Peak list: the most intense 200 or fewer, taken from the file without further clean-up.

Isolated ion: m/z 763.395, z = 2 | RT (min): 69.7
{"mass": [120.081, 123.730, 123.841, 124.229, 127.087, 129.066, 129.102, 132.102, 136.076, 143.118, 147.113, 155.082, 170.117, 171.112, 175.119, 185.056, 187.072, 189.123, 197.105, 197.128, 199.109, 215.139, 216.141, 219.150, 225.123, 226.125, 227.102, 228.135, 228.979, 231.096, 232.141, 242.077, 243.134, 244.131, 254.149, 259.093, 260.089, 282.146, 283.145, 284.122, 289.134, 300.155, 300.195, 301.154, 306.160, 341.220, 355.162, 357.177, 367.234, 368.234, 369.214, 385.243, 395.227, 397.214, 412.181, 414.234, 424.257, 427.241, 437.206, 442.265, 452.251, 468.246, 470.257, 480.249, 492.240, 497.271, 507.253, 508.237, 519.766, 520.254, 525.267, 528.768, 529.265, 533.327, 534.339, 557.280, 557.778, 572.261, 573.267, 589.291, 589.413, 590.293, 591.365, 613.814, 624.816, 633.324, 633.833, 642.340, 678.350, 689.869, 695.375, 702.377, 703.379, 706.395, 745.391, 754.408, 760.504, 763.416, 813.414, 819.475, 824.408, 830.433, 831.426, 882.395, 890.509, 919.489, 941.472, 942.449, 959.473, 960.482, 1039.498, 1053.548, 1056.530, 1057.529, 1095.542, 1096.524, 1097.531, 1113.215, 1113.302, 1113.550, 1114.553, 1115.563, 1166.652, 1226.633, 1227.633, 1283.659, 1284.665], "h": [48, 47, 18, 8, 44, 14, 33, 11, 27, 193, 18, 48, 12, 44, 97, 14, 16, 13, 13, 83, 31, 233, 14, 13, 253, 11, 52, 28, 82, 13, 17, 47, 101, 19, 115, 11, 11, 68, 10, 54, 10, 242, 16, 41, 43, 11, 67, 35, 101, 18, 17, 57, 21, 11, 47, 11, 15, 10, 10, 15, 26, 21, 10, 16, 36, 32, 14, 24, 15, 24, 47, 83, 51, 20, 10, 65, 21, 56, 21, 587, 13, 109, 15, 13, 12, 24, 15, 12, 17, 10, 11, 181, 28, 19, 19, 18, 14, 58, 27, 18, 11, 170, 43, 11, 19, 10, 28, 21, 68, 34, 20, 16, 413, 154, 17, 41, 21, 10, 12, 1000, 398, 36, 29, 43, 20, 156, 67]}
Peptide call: ELGIGPEQLPWMR
Posterior probability: 99%
Modified residues: none | Chemical formula: C69H108N18O19S | Monoisotopic mass: 1524.7759 Da | Matched intensity: 79% | Backbone bonds with an ion: 11 of 12 | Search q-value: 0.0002 | Order not fixed by the main ion series: E1-L2
What each peak is: int. GP-CO at 127.09 | int. LG-CO at 143.12 | int. GP at 155.08 | int. LG at 171.11 | y1 at 175.12 | int. PE-CO at 199.11 | a2 at 215.14 | a2 iso1 at 216.14 | b2-H2O at 225.12 | b2-H2O iso1 at 226.13 | int. PE at 227.10 | int. GIG at 228.14 | b2 at 243.13 | b3-H2O at 282.15 | int. GPE at 284.12 | y2-NH3 at 289.13 | b3 at 300.16 | y2 at 306.16 | int. LGIG at 341.22 | int. PEQ at 355.16 | b4-H2O at 395.23 | int. GPEQ at 412.18 | a5 at 442.27 | b5-H2O at 452.25 | int. PEQL at 468.25 | b5 at 470.26 | y7²⁺ at 480.25 | y3 at 492.24 | y8-H2O²⁺ at 519.77 | y8-NH3²⁺ at 520.25 | y8²⁺ at 528.77 | y8²⁺ iso1 at 529.27 | y9²⁺ at 557.28 | y9²⁺ iso1 at 557.78 | y4-NH3 at 572.26 | y4-NH3 iso1 at 573.27 | y4 at 589.29 | y4 iso1 at 590.29 | y10²⁺ at 613.81 | y11-H2O²⁺ at 633.32 | y11²⁺ at 642.34 | b7-H2O at 678.35 | y12-H2O²⁺ at 689.87 | y5 at 702.38 | y5 iso1 at 703.38 | y6-NH3 at 813.41 | b8 at 824.41 | y6 at 830.43 | b9-H2O at 919.49 | y7-H2O at 941.47 | y7-NH3 at 942.45 | y7 at 959.47 | y7 iso1 at 960.48 | y8-NH3 at 1039.50 | y8 at 1056.53 | y8 iso1 at 1057.53 | y9-H2O at 1095.54 | y9-NH3 at 1096.52 | y9-NH3 iso1 at 1097.53 | y9 at 1113.55 | y9 iso1 at 1114.55 | y9 iso2 at 1115.56 | y10 at 1226.63 | y10 iso1 at 1227.63 | y11 at 1283.66 | y11 iso1 at 1284.67

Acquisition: Recorded for this sample: organism: Metallosphaera javensis and Candidatus Micrarchaeota ARM-1; material: whole cells; treatment: co-culture with symbiont ARM-1. Peptides were produced with trypsin as the protease. Data were collected with HCD fragmentation on Orbitrap Exploris 480.